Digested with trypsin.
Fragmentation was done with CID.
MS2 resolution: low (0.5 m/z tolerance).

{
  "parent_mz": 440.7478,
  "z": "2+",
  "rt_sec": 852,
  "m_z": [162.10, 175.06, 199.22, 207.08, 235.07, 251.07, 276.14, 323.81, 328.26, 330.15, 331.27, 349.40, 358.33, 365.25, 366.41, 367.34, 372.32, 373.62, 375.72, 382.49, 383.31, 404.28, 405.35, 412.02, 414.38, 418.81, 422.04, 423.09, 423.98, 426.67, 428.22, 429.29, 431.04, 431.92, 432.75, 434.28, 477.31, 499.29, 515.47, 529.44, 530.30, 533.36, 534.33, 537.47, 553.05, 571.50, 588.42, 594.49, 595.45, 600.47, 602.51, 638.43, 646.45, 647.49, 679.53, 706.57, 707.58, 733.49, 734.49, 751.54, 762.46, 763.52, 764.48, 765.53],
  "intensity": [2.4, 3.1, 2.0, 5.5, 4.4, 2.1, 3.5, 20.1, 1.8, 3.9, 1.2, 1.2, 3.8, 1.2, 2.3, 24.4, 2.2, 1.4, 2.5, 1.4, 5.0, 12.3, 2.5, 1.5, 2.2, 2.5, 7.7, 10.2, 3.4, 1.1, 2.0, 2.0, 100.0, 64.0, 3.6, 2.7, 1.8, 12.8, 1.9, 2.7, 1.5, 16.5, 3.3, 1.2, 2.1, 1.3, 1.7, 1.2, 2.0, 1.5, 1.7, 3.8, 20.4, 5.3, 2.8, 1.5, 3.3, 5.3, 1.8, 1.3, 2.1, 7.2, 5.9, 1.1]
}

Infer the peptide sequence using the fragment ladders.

With m/z 440.7478 and charge 2+, the precursor has a neutral mass of 879.481 Da.

We read the y series from the C-terminus, starting from water plus a proton (19.018):
y1 175.06: +156.04 = R
y2 276.14: +101.08 = T
y3 404.28: +128.14 = K/Q
y4 533.36: +129.08 = E
y5 646.45: +113.09 = L/I
y6 733.49: +87.04 = S
From the final y ion to the whole peptide (MH+): 147.00 = F

The assignment is FSLEKTR, and calculation gives its mass as 879.481 Da. The steps do not tell L from I or K from Q, so the letters chosen there are not shown by the ladders.

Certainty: 99%
Fragment matches: y1 at 175.06; a2 at 207.08; b2 at 235.07; y2 at 276.14; y5++ at 323.81; b3-H2O at 330.15; y6++ at 367.34; y3 at 404.28; y3 isotope at 405.35; y4 at 533.36; y4 isotope at 534.33; y5 at 646.45; y5 isotope at 647.49; y6 at 733.49; y6 isotope at 734.49